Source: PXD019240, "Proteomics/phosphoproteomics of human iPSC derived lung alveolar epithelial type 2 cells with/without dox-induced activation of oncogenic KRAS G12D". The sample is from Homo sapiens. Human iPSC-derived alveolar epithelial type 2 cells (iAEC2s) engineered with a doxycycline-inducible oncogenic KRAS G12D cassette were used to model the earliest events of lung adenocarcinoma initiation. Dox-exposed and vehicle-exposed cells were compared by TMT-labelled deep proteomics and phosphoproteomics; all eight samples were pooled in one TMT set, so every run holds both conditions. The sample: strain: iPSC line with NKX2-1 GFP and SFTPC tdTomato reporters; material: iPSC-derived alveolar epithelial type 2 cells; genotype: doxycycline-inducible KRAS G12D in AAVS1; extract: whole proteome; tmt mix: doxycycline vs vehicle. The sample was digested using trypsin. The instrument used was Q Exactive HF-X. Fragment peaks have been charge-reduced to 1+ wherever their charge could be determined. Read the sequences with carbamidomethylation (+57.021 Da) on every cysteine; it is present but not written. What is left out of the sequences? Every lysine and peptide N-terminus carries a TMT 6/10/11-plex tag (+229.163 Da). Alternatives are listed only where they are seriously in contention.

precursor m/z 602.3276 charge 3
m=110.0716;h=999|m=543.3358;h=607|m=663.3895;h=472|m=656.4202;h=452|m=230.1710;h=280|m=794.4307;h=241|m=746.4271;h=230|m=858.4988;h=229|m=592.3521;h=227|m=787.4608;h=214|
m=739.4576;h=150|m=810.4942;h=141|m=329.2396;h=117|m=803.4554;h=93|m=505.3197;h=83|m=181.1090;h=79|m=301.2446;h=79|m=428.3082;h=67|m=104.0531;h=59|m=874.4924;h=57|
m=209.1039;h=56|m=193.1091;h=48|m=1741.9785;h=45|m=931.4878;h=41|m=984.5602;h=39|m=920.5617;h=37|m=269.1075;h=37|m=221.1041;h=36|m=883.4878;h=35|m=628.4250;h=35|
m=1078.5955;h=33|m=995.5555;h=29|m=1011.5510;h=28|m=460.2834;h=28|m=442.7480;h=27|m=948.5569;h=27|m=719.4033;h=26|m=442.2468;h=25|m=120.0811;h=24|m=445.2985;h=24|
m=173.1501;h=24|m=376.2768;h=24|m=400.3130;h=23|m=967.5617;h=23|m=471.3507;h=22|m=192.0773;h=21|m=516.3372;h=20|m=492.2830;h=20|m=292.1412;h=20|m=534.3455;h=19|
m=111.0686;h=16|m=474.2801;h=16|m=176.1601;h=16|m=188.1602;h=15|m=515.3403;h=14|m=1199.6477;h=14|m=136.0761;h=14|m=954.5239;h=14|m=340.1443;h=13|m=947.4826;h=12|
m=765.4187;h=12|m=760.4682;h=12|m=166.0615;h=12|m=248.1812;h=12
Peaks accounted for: 505.3197 [y2 +KE], 592.3521 [y3 +S], 663.3895 [y4 +A], 794.4307 [y5 +M], 931.4878 [y6 +H], 329.2396 [b1 +V], 428.3082 [b2 +V], 543.3358 [b3 +D], 656.4202 [b4 +L], 803.4554 [b5 +M[Oxidation]], 874.4924 [b6 +A], 1011.5510 [b7 +H], 739.4576 [b5-CH4SO], 810.4942 [b6-CH4SO], 1078.5955 [b8-CH4SO], 301.2446 [a1], 400.3130 [a2], 515.3403 [a3], 628.4250 [a4], 181.1090 [AH-CO internal], 209.1039 [AH internal], 269.1075 [HM internal], 340.1443 [AHM internal], 445.2985 [SK internal], 516.3372 [ASK internal], 104.0531 [imm. M], 110.0716 [imm. H], 230.1710 [tag ion]
Assignment: VVDLM[Oxidation]AHMASKE
How sure: 98%
Competing matches: none
PTMs: oxidation on M5 | Theoretical neutral mass: 1803.9629 Da | Error: -1.1 ppm | Bond coverage: 10 of 11 | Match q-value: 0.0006 | Protein: Glyceraldehyde-3-phosphate dehydrogenase (GAPDH, P04406) | Observed mass: 1803.961 Da | Order taken from the database: K11-E12